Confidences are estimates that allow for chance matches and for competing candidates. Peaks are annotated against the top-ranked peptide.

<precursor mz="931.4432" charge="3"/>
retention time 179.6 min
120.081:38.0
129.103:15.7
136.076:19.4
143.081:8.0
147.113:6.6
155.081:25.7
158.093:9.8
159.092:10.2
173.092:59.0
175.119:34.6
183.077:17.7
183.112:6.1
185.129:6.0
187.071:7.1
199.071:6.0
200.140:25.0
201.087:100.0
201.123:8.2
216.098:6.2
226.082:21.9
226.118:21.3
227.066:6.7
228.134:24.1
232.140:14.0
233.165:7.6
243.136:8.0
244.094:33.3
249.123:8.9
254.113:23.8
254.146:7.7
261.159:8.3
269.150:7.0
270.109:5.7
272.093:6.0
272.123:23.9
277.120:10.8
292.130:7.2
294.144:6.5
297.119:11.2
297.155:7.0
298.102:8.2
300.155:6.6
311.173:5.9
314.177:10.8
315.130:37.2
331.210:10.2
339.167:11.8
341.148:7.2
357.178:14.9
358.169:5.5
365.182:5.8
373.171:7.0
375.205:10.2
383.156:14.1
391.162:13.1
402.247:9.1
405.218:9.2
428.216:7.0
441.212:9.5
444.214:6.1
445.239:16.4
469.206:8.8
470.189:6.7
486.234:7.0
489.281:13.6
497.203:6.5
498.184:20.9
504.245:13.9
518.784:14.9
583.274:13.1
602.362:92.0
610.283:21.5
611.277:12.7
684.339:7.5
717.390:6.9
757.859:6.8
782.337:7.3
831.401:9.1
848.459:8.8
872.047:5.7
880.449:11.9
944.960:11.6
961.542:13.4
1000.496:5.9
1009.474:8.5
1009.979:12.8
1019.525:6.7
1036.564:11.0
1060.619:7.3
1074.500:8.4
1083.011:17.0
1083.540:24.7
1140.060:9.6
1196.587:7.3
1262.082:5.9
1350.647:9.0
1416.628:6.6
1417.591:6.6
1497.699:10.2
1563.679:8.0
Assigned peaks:
175.119  y1+ +R
232.140  y2+ +G
331.210  y3+ +V
402.247  y4+ +A
489.281  y5+ +S
602.362  y6+ +L
717.390  y7+ +D
880.449  y8+ +Y
1036.564  y9+ +R
518.784  y9++
684.339  y12++ +SED
757.859  y13++ +F
831.401  y14++ +F
944.960  y16++ +NL
1009.474  y17++ +E
1083.011  y18++ +F
1196.587  y20++ +NL
201.087  b2+ +EA
272.123  b3+ +A
158.093  y1-NH3+
314.177  y3-NH3+
1019.525  y9-NH3+
1350.647  y12-NH3+
1497.699  y13-NH3+
1000.496  y17-H2O++
1074.500  y18-NH3++
183.077  b2-H2O+
254.113  b3-H2O+
383.156  b4-H2O+
497.203  b5-H2O+
498.184  b5-NH3+
610.283  b6-H2O+
611.277  b6-NH3+
173.092  a2+
143.081  internal-AA
183.112  internal-LS-H2O
200.140  internal-NL-CO
201.123  internal-LS
216.098  internal-EN-CO
226.082  internal-EN-H2O
228.134  internal-NL
233.165  internal-LF-CO
244.094  internal-EN
249.123  internal-FE-CO
261.159  internal-LF
277.120  internal-FE
297.119  internal-AEN-H2O
315.130  internal-AEN
339.167  internal-ENL-H2O
357.178  internal-ENL
375.205  internal-NLF
391.162  internal-FEN
428.216  internal-AENL
504.245  internal-ENLF
120.081  immonium F
136.076  immonium Y
1009.979  y17++ isotope
First choice: EAAENLFENLFFSEDRYDLSAVGR, probability 0.99
Chemical formula: C124H182N32O42
Calculated monoisotopic mass: 2791.3089 Da
Precursor mass error: -0.4 ppm
Matched intensity: 72%
Bond coverage: 18 of 23
From protein: DNA-directed RNA polymerase subunit beta (rpoB, B4EYU9)
Organism: Proteus mirabilis
Neutral mass: 2791.308 Da

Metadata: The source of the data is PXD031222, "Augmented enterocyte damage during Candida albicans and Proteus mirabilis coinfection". Species listed for the study: Candida albicans and Proteus mirabilis HI4320. Sample conditions: strain: HI4320; medium: KBM cell culture medium; treatment: none (unconditioned medium); time: 5 h. Protease used: trypsin. Spectrometer: Q Exactive HF.